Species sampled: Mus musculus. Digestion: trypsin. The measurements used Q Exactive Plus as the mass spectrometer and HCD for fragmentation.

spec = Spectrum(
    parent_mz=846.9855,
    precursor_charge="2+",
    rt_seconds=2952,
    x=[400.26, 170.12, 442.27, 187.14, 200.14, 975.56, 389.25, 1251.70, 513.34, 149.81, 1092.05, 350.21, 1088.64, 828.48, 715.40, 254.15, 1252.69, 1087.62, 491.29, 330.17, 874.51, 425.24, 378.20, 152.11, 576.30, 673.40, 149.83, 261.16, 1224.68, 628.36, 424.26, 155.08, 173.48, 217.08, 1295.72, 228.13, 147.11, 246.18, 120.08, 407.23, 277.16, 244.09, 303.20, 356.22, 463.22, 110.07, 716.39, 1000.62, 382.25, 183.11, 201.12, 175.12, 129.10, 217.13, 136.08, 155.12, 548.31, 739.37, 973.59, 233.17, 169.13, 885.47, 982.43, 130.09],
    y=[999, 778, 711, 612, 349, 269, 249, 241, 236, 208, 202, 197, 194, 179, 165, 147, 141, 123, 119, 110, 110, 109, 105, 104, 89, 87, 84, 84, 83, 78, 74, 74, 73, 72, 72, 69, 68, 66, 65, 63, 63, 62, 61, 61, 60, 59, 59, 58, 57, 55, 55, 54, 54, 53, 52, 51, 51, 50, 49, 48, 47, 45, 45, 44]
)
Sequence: NLK(hib)YLFLSDLPGVK (high, 90%)
PTMs: hydroxyisobutyrylation on K3
Precursor error: +3.9 ppm
Matched intensity: 56%
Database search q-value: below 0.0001
Source protein: ATP synthase subunit s, mitochondrial (Dmac2l, Q9CRA7)
Residues: 164-177
Order taken from the database: N1-L2
Identified fragments: Imm-F = 120.08 | y1-H2O = 129.10 | y1-NH3 = 130.09 | Imm-Y = 136.08 | y1 = 147.11 | int PG = 155.08 | int LS-H2O = 183.11 | a2 = 200.14 | int LS = 201.12 | b2 = 228.13 | int LF-CO = 233.17 | y2 = 246.18 | int PGV = 254.15 | int LF = 261.16 | int YL = 277.16 | y3 = 303.20 | int K(hib)Y-CO = 350.21 | int K(hib)Y = 378.20 | y4-H2O = 382.25 | y4 = 400.26 | b3-H2O = 424.26 | b3-NH3 = 425.24 | b3 = 442.27 | int LK(hib)Y = 491.29 | y5 = 513.34 | y6 = 628.36 | y7 = 715.40 | y8 = 828.48 | y9 = 975.56 | y10 = 1088.64 | y11 = 1251.70